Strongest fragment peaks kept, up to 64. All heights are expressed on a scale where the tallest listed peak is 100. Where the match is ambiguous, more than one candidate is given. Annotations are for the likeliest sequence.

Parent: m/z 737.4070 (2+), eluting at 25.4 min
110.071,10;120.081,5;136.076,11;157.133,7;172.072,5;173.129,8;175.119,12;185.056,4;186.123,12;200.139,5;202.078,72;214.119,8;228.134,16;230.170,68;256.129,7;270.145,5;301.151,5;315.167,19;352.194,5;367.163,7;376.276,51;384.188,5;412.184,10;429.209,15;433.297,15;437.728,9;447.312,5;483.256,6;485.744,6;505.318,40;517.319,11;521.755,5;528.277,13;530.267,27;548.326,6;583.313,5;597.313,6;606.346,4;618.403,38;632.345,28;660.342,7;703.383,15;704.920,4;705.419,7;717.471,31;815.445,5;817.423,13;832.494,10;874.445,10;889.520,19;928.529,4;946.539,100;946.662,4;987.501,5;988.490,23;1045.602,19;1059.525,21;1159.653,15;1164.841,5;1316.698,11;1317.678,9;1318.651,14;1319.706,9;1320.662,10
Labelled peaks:
| m/z | ion |
|---|---|
| 376.276 | y1 +K(+229.16) |
| 505.318 | y2 +E |
| 618.403 | y3 +I |
| 717.471 | y4 +V |
| 832.494 | y5 +D |
| 889.520 | y6 +G |
| 946.539 | y7 +G |
| 1045.602 | y8 +V |
| 1159.653 | y9 +N |
| 315.167 | b3 +SNL |
| 429.209 | b4 +N |
| 528.277 | b5 +V |
| 928.529 | y7-H2O |
| 185.056 | b2-NH3 |
| 412.184 | b4-NH3 |
| 186.123 | NV-CO internal |
| 200.139 | NL-CO internal |
| 214.119 | NV internal |
| 228.134 | NL internal |
| 230.170 | cleaved tag |
Peptide call: SNLNVGGDVIEK(+229.16), probability 99%
Mods: a TMT 6/10/11-plex tag on K12 | Elemental formula: C60[13C]4H109N16[15N]O22 | Theoretical neutral mass: 1472.8038 Da | Precursor mass error: -2.9 ppm | Intensity explained: 52% | Bond coverage: 9 of 11 | Neutral mass: 1472.799 Da | Order taken from the database: S1-L3

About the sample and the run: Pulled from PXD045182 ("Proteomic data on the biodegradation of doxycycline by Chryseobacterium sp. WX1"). The biological source of the sample is Chryseobacterium sp. P567. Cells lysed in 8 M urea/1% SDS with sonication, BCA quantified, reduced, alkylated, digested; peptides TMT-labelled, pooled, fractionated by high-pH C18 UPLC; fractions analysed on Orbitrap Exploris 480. The sample: strain: WX1; material: cells; time: 24 h; medium: doxycycline degradation medium. The peptides come from proteins digested with trypsin. Mass spectrometer Orbitrap Exploris 480, fragmentation HCD.